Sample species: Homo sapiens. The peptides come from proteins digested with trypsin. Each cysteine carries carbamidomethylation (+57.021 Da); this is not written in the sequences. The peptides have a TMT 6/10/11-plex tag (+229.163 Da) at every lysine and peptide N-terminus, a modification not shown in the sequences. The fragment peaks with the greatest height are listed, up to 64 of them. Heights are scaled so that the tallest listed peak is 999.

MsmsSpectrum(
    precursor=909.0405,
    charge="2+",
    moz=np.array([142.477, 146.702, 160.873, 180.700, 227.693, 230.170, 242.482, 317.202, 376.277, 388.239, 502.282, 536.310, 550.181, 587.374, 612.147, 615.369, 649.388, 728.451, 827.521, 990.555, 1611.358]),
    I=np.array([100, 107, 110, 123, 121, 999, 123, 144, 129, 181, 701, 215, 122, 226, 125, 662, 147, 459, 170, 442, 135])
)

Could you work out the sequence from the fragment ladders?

The precursor's neutral mass is 1816.066 Da, given m/z 909.0405 and charge 2+.

Here is the y series, read from the C-terminus and starting from water plus a proton (19.018):
y1 376.277: +357.259 = K(+229.16)
y2 536.310: +160.033 = C(+57.02)
y3 649.388: +113.078 = L/I
y? 990.555: +341.167 = a gap of unknown composition
The gap from the last y ion to the whole peptide (MH+) is 826.52, which corresponds to a gap of unknown composition

Start at 1.007 (a proton) and follow the b series from the N-terminus:
b1 317.202: +316.195 = S with the terminal +229.16
b2 388.239: +71.037 = A
b3 502.282: +114.043 = N
b4 615.369: +113.087 = L/I
b5 728.451: +113.082 = L/I
b6 827.521: +99.070 = V

So far the sequence reads SANLLV<341.167>LCK, with masses in place of the unread parts. Mass does not tell L from I, so L stands for either.

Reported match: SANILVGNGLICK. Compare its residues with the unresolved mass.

GNGL accounts for the 341.167 gap (calc. 341.170).
The whole peptide comes to 1816.065 Da, against 1816.066 measured.

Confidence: 0.99
Labelled peaks: 230.170 (whole tag); 317.202 (b1+); 376.277 (y1+); 388.239 (b2+); 502.282 (b3+); 536.310 (y2+); 587.374 (a4+); 615.369 (b4+); 649.388 (y3+); 728.451 (b5+); 827.521 (b6+); 990.555 (y7+)